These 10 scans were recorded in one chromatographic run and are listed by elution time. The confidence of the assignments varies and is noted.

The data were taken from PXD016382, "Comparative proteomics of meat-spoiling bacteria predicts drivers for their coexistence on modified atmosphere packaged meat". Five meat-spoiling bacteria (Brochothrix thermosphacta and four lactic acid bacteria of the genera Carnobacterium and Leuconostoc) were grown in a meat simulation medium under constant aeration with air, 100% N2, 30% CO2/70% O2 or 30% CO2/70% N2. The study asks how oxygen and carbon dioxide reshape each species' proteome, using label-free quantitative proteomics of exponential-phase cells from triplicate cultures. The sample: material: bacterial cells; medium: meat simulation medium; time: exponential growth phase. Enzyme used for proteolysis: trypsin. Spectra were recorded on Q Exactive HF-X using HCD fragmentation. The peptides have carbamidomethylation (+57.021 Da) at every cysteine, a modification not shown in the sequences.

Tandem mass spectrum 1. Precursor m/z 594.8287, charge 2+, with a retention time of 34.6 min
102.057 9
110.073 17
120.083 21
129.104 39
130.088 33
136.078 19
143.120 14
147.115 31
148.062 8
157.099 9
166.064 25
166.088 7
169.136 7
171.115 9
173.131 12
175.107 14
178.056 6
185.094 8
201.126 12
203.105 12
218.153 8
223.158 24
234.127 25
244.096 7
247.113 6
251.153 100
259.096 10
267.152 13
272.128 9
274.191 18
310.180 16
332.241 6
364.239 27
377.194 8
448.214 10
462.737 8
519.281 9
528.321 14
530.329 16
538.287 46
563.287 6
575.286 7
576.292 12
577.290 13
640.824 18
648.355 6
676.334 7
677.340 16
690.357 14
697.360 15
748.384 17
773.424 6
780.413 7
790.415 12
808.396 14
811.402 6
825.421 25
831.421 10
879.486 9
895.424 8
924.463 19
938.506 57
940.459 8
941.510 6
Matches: {"LHIQSSGGVYK": "99%"}
Peak identities:
  251.15 b2+
  938.51 y9+
  538.29 y10++
  129.10 y1-H2O+
  130.09 y1-NH3+
  147.12 y1+
  364.24 b3+
  825.42 y8+
  223.16 a2+
  136.08 Imm-Y
  110.07 Imm-H
  310.18 y2+
  697.36 y7+
  808.40 y8-NH3+
  157.10 int(GV)
  879.49 b9+
  780.41 b8+
  648.36 b6-H2O+

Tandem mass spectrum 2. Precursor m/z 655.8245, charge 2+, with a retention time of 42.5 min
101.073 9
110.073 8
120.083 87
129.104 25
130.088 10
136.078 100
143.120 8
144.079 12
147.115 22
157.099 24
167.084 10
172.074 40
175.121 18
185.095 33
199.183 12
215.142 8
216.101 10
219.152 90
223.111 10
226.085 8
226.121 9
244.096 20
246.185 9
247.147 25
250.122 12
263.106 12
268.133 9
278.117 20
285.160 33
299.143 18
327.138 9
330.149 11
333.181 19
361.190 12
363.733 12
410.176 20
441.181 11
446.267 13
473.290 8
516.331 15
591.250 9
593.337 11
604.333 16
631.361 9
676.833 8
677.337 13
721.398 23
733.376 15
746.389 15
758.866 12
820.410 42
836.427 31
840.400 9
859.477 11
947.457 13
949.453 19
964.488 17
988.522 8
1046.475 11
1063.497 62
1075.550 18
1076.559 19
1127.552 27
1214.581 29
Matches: {"FVNESEMNALR selected as M+1": "99%"}
Peak identities:
  219.15 a2+
  120.08 Imm-F
  1063.50 y9+
  820.41 y7+
  247.15 b2+
  949.45 y8+
  175.12 y1+
  604.33 y5+
  733.38 y6+
  361.19 b3+
  1046.48 y9-NH3+
  473.29 y4+

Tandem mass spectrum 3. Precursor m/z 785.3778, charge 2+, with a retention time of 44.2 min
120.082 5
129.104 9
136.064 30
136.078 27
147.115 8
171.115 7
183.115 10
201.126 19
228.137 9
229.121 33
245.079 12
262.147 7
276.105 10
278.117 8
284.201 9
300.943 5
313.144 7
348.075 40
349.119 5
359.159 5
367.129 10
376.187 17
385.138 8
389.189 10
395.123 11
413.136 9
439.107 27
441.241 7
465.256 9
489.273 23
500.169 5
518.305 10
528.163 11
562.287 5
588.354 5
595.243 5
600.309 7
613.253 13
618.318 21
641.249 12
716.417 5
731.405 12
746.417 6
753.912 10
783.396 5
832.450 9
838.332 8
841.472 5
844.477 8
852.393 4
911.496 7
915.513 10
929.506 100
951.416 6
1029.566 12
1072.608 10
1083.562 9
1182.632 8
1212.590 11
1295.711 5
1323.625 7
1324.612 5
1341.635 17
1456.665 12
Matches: {"LDEN(-17.03)GEPTLELNDK": "70%"}
Peak identities:
  929.51 y8+
  229.12 b2+
  489.27 y4+
  618.32 y5+
  201.13 a2+
  376.19 y3+
  1341.64 y12+
  613.25 a6+
  1456.67 y13+
  245.08 int(DE)
  731.41 y6+
  641.25 b6+
  1212.59 y11+
  228.14 int(LN)
  832.45 y7+
  413.14 int(EN(-17.03)GE)
  465.26 y8++
  129.10 y1-H2O+
  147.12 y1+
  600.31 y5-H2O+
  441.24 int(EPTL)
  1323.63 y12-H2O+
  911.50 y8-H2O+
  1324.61 y12-NH3+
  359.16 y3-NH3+

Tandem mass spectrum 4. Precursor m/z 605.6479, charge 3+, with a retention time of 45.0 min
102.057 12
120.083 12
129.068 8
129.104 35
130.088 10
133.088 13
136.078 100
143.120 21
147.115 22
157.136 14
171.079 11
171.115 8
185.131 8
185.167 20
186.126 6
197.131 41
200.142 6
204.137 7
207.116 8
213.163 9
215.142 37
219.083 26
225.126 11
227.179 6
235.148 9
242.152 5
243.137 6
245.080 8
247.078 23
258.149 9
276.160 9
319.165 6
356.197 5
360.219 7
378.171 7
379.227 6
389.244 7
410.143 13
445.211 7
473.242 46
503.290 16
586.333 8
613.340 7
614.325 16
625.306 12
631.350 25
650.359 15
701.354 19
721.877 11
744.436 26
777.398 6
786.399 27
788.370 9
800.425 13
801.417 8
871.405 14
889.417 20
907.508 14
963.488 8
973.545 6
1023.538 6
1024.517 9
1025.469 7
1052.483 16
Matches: {"EIEDRYTYLQNLEK selected as M+1": "99%"}
Peak identities:
  136.08 Imm-Y
  215.14 a2+
  129.10 y1-H2O+
  786.40 y12++
  744.44 y6+
  631.35 y5+
  147.12 y1+
  889.42 b7-H2O+
  614.33 y5-NH3+
  1052.48 b8-H2O+
  503.29 y4+
  907.51 y7+
  102.06 a1+
  625.31 b5-H2O+
  225.13 b2-H2O+
  721.88 y11++
  130.09 y1-NH3+
  258.15 y2-H2O+
  788.37 b6-H2O+
  276.16 y2+
  245.08 int(ED)
  613.34 y5-H2O+
  445.21 b7-H2O++
  389.24 y3+
  243.14 b2+
  777.40 y12-H2O++
  356.20 int(LQN)
  242.15 int(LQ)

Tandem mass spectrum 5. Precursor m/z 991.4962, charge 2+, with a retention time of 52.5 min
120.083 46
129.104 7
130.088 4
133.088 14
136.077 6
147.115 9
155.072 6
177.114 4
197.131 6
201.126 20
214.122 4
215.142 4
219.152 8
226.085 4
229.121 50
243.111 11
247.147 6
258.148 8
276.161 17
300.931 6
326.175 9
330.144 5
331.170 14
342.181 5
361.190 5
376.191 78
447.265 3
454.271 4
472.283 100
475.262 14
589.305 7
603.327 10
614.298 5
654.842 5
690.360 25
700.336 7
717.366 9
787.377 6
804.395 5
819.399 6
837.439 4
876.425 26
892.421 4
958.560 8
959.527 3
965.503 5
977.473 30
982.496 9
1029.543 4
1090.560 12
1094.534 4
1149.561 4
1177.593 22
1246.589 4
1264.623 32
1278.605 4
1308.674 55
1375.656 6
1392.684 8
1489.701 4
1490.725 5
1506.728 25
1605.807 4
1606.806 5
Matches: {"DLFVNQSSLTGESMPVEK selected as M+1": "99%"}
Peak identities:
  472.28 y4+
  376.19 b3+
  229.12 b2+
  120.08 Imm-F
  1264.62 y12+
  977.47 y9+
  876.43 y8+
  690.36 y6+
  1506.73 y14+
  1177.59 y11+
  201.13 a2+
  276.16 y2+
  475.26 b4+
  1090.56 y10+
  243.11 int(NQ)
  603.33 y5+
  147.12 y1+
  717.37 b6+
  326.18 int(PVE)
  219.15 int(FV-CO)
  258.15 y2-H2O+
  1392.68 y13+
  129.10 y1-H2O+
  589.31 b5+
  700.34 b6-NH3+
  819.40 y7+
  1375.66 y13-NH3+
  247.15 int(FV)
  197.13 int(PV)
  787.38 b7-NH3+
  342.18 int(VNQ)
  1606.81 y15+ isotope
  361.19 int(FVN)
  804.40 b7+
  330.14 int(NQS)
  130.09 y1-NH3+
  1489.70 y14-NH3+
  1605.81 y15+
  454.27 y4-H2O+
  215.14 int(LT)
  214.12 int(VN)
  447.27 a4+

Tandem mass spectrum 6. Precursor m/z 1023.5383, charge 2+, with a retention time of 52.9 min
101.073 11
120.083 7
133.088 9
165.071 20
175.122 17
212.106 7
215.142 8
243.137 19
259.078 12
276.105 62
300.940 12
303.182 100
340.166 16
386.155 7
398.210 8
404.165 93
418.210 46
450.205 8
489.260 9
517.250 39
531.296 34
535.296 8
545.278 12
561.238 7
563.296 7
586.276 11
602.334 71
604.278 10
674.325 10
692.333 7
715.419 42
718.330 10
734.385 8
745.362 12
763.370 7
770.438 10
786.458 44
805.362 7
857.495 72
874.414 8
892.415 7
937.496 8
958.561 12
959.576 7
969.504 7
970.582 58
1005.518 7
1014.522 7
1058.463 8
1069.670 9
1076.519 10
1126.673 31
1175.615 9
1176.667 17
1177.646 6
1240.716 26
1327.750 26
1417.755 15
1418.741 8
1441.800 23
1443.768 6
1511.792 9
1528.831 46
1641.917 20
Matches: {"M(+15.99)QQLSNSNGVIAALAIDQR selected as M+1": "99%"}
Peak identities:
  303.18 y2+
  404.17 b3+
  857.50 y8+
  602.33 y5+
  276.11 b2+
  970.58 y9+
  1528.83 y15+
  418.21 y3+
  786.46 y7+
  715.42 y6+
  517.25 b4+
  531.30 y4+
  1126.67 y11+
  1240.72 y12+
  1327.75 y13+
  1441.80 y14+
  1641.92 y16+
  175.12 y1+
  340.17 b3-CH4SO+
  259.08 b2-NH3+
  586.28 b5-H2O+
  101.07 Imm-Q
  718.33 b6+
  1511.79 y15-NH3+
  1058.46 b10-NH3+
  386.16 b3-H2O+
  1014.52 p-NH3++
  805.36 b7+
  212.11 b2-CH4SO+

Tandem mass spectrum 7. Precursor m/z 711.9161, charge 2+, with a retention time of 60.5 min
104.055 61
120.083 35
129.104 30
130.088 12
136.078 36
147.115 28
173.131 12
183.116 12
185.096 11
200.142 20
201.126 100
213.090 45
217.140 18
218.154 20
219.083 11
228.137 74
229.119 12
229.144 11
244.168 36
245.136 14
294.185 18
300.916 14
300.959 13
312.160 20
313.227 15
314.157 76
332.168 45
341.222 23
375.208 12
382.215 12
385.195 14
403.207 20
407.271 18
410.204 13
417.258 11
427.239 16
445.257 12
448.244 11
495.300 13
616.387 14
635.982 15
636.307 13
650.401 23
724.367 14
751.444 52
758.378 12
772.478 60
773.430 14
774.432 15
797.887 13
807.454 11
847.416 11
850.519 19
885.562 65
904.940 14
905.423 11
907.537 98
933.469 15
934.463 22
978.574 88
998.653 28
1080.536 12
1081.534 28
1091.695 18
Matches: {"LSMLAGVTGSVLFK": "99%"}
Peak identities:
  201.13 b2+
  907.54 y9+
  978.57 y10+
  314.16 b3-H2O+
  228.14 int(AGV)
  104.06 Imm-M
  751.44 y7+
  332.17 b3+
  120.08 Imm-F
  129.10 y1-H2O+
  147.12 y1+
  341.22 int(LAGV)
  650.40 y6+
  403.21 int(SMLA)
  850.52 y8+
  294.19 y2+
  217.14 int(ML-CO)
  407.27 y3+
  427.24 b4-H2O+
  773.43 b8+
  245.14 int(ML)
  445.26 b4+
  173.13 a2+
  183.12 b2-H2O+
  130.09 y1-NH3+
  219.08 int(SM)
  417.26 a4+

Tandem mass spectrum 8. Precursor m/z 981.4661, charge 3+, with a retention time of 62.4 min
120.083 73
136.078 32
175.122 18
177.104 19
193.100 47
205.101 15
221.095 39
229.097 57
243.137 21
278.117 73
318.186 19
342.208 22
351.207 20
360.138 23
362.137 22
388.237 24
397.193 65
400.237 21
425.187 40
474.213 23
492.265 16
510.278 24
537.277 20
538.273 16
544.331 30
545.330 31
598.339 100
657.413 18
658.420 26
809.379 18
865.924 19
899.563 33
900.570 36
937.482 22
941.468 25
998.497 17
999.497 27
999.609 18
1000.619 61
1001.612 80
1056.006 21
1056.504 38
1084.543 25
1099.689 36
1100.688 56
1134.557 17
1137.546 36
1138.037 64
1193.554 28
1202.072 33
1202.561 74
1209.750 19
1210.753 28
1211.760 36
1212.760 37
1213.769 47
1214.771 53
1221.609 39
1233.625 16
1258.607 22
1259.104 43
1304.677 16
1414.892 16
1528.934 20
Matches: {"GYGFIEYNDGEDLFVHFTGIEGEGFK selected as M+2": "85%"}
Peak identities:
  1202.56 b21++
  120.08 Imm-F
  278.12 b3+
  397.19 a4+
  1138.04 b20++
  193.10 a2+
  1259.10 y22++ isotope
  425.19 b4+
  1221.61 y11+
  221.10 b2+
  1056.50 y19++ isotope
  1137.55 y20++
  136.08 Imm-Y
  1193.55 b21-H2O++
  1084.54 y10+
  941.47 y17++
  510.28 a5+
  1258.61 y22++
  937.48 y9+
  1056.01 y19++
  537.28 y5+
  351.21 y3+
  318.19 int(GFI)
  538.27 b5+

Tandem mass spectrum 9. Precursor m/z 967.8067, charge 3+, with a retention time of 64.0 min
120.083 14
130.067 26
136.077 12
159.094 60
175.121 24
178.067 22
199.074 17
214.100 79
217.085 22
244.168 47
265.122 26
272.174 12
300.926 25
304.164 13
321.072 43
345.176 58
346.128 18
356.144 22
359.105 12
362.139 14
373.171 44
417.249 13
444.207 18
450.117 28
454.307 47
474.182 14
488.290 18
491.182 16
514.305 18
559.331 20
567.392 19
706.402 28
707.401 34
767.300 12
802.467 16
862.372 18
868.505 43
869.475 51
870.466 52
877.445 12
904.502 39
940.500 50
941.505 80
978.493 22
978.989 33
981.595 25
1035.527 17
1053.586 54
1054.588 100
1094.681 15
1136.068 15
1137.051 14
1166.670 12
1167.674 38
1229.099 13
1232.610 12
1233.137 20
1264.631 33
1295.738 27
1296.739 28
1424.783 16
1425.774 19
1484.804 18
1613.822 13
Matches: {"WWASVSDLPHLNEPIMM(+15.99)TFDELPR selected as M+1": "50%", "WWASVSDLPHLNEPIM(+15.99)MTFDELPR selected as M+1": "35%"}
Peak identities under the best match:
  159.09 Imm-W
  345.18 a2+
  373.17 b2+
  1264.63 y22++
  978.99 y16++ isotope
  175.12 y1+
  978.49 y16++
  514.31 y4+
  444.21 b3+
  1136.07 y19++
  120.08 Imm-F
  1229.10 y21++
  272.17 y2+
  877.45 y7+

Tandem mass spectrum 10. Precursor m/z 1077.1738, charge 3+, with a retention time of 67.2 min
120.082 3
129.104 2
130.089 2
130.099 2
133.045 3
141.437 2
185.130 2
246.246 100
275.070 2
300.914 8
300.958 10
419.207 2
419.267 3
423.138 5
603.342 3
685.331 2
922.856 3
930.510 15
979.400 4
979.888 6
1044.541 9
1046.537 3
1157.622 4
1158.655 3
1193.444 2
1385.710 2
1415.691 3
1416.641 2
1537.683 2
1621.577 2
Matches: {"IACDFCQEHNLFCFDLLNPMVDEIVK selected as M+2": "45%", "IACDFCQEHN(+0.98)LFCFDLLNPMVDEIVK selected as M+1": "35%", "IACDFCQ(+0.98)EHNLFCFDLLNPMVDEIVK selected as M+1": "10%"}
Peak identities under the best match:
  930.51 y8+
  1044.54 y9+
  423.14 int(CDF)
  979.40 b15++
  1157.62 y10+
  120.08 Imm-F
  603.34 y5+
  133.05 Imm-C(cam)
  185.13 b2+
  685.33 int(PMVDEI)
  129.10 y1-H2O+
  130.09 y1-NH3+